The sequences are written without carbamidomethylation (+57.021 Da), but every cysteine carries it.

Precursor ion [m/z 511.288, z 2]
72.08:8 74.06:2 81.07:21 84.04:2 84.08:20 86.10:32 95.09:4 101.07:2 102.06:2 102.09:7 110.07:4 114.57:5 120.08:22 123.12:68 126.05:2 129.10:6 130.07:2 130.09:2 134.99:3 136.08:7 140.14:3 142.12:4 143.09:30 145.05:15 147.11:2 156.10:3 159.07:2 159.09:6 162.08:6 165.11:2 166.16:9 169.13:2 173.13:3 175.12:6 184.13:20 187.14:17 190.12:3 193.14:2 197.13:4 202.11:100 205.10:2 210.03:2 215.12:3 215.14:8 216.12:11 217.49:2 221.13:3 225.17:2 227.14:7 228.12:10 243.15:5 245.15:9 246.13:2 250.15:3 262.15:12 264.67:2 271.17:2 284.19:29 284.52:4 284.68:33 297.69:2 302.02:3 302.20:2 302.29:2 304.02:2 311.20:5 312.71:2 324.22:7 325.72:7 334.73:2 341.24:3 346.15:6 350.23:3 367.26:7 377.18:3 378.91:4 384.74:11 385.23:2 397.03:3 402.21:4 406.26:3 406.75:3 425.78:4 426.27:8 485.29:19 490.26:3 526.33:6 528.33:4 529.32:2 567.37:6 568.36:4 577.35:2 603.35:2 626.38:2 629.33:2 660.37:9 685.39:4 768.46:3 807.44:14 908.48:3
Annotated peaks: 175.12 -> y1; 262.15 -> y2; 377.18 -> y3; 490.26 -> y4; 603.35 -> y5; 660.37 -> y6; 807.44 -> y7; 908.48 -> y8; 215.14 -> b2; 197.13 -> b2-H2O; 187.14 -> a2; 74.06 -> imm T; 86.10 -> imm L/I; 120.08 -> imm F
Rank 1: LTFGLLDSR - 99%
Elemental formula: C46H76N12O14
Calculated monoisotopic mass: 1020.5604 Da
Matched intensity: 17%
Bonds covered: 8 of 8
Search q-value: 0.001
Taxon: Ectocarpus siliculosus
Measured neutral mass: 1020.561 Da
Stretches of unproven order: none

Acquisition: Organism(s): Ectocarpus siliculosus. Sample details: strain: Ec32; material: histones from isolated nuclei; extract: acid-extracted histones, SDS-PAGE gel band, protease digest. Proteins were digested with trypsin. Peptides were fragmented with HCD and the spectra were recorded on Q Exactive HF-X.